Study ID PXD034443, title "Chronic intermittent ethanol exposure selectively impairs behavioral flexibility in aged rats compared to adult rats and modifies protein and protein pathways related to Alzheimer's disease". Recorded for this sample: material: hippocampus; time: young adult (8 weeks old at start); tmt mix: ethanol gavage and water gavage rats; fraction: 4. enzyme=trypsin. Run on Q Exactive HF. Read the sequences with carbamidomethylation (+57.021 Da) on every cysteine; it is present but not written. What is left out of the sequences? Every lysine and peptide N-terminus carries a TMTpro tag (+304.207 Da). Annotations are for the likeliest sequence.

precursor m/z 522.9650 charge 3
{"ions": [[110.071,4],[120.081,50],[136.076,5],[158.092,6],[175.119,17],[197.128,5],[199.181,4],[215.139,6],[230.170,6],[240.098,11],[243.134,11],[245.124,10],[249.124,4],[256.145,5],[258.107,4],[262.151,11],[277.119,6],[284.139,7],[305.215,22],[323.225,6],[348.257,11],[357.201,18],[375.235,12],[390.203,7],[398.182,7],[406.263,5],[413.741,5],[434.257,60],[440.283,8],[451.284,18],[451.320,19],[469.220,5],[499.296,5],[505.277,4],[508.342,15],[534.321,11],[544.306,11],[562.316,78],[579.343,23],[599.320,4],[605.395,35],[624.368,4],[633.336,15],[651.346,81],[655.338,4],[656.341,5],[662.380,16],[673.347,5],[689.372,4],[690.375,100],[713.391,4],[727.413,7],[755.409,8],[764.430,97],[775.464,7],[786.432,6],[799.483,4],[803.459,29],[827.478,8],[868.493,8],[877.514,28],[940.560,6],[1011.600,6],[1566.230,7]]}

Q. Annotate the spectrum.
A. 120.081 [immonium F], 158.092 [y1-NH3], 175.119 [y1], 215.139 [LE-CO internal], 243.134 [LE internal], 245.124 [y2-NH3], 249.124 [EF-CO internal], 262.151 [y2], 277.119 [EF internal], 305.215 [tag ion], 375.235 [y3], 390.203 [LEF internal], 406.263 [a1], 434.257 [b1], 505.277 [y4-NH3], 534.321 [a2], 544.306 [b2-H2O], 562.316 [b2], 633.336 [y5-H2O], 651.346 [y5], 662.380 [a3], 673.347 [b3-NH3], 690.375 [b3], 764.430 [y6], 775.464 [a4], 786.432 [b4-NH3], 803.459 [b4], 877.514 [y7]

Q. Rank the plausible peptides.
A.
1. EQQLLEFLSR [confident]